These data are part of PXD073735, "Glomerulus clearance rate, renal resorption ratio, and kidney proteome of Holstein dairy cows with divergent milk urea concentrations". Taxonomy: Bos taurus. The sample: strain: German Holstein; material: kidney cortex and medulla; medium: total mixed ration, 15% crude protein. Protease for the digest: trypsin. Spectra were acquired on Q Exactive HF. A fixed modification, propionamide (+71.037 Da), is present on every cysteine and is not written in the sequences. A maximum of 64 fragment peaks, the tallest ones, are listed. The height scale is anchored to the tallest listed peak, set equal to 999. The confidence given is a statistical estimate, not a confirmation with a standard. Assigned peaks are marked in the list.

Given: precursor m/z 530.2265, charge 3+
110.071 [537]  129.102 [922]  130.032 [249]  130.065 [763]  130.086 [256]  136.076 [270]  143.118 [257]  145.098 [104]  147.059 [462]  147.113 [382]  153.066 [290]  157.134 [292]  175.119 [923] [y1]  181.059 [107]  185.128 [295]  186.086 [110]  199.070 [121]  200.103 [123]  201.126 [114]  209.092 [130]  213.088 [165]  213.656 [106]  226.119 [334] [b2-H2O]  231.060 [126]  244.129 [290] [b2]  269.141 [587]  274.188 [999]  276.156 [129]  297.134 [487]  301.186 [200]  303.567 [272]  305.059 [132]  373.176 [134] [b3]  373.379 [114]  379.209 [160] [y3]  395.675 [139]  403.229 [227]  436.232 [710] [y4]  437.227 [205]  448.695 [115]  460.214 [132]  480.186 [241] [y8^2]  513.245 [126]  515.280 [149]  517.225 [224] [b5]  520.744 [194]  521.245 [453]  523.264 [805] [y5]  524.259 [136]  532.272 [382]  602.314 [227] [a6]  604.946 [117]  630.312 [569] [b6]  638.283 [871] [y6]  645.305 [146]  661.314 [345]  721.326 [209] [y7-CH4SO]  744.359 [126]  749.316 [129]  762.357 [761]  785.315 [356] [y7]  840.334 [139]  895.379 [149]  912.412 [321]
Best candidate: DKESGICM(ox)DSGGFR
How sure: 0.99
Modified residues: oxidation on M8
Formula: C63H101N19O25S2
Monoisotopic mass: 1587.6657 Da
Precursor mass error: -5.1 ppm
Intensity explained: 31%
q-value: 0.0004
From protein: Secernin-2 (SCRN2, F1N3R0)
Location: 271-284
Protein's organism: Bos taurus